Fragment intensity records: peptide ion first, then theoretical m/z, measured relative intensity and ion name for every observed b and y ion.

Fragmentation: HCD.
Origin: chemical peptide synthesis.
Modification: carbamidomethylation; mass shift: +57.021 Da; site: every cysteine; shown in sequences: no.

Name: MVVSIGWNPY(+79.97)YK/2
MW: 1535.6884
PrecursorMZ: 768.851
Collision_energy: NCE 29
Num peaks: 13
147.113 80 y1+
231.116 819 b2+
330.185 250 b3+
417.217 140 b4+
553.206 50 y3+
560.747 40 y8++
650.259 979 y4+
764.302 320 y5+
950.381 250 y6+
1007.402 999 y7+
1120.486 200 y8+
1207.518 519 y9+
1306.587 270 y10+

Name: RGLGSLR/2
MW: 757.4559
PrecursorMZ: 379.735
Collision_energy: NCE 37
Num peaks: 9
175.119 999 y1+
214.130 50 b2+
288.203 70 y2+
384.235 60 b4+
432.257 100 y4+
471.267 280 b5+
545.341 70 y5+
584.352 70 b6+
602.362 270 y6+

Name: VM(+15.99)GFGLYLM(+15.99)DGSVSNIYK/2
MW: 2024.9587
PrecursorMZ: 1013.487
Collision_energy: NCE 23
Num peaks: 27
147.113 130 y1+
247.111 250 b2+
304.133 90 b3+
310.176 519 y2+
423.260 110 y3+
451.201 230 b4+
508.222 70 b5+
537.303 120 y4+
621.307 509 b6+
624.335 490 y5+
723.404 110 y6+
784.370 589 b7+
810.436 110 y7+
867.457 390 y8+
890.435 999 y16++
897.454 450 b8+
963.952 380 y17++
982.484 869 y9+
1044.489 410 b9+
1129.519 709 y10+
1159.516 270 b10+
1242.604 899 y11+
1402.638 90 b13+
1405.667 909 y12+
1518.751 80 y13+
1575.772 270 y14+
1779.862 90 y16+

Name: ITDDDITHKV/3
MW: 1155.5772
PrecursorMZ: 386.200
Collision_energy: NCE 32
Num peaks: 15
118.086 240 y1+
215.139 300 b2+
246.181 969 y2+
356.703 70 y6++
383.240 889 y3+
414.217 110 y7++
445.193 110 b4+
471.730 190 y8++
484.288 999 y4+
522.254 100 y9++
560.220 120 b5+
597.372 400 y5+
712.399 380 y6+
827.426 639 y7+
942.453 420 y8+

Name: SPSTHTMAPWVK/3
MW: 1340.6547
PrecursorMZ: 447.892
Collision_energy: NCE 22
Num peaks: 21
147.113 96 y1+
185.092 205 b2+
246.181 27 y2+
255.619 41 b5++
265.160 27 y4++
306.143 68 b6++
371.663 41 b7++
407.182 55 b8++
416.723 68 y7++
455.708 27 b9++
485.252 96 y8++
510.231 55 b5+
529.313 178 y4+
535.776 55 y9++
548.748 27 b10++
579.292 999 y10++
600.350 192 y5+
627.819 411 y11++
731.391 151 y6+
813.356 41 b8+
832.439 82 y7+

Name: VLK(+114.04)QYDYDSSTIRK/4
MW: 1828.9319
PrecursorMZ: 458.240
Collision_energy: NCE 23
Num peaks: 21
147.113 50 y1+
213.160 300 b2+
228.152 70 b3++
292.182 70 b4++
346.208 280 y6++
403.722 220 y7++
416.298 80 y3+
416.535 80 y10+++
431.227 60 b6++
455.298 130 b3+
485.254 609 y8++
517.346 110 y4+
539.934 649 y12+++
542.767 999 y9++
577.628 400 y13+++
583.356 110 b4+
604.378 120 y5+
624.299 689 y10++
688.328 210 y11++
691.410 180 y6+
806.437 120 y7+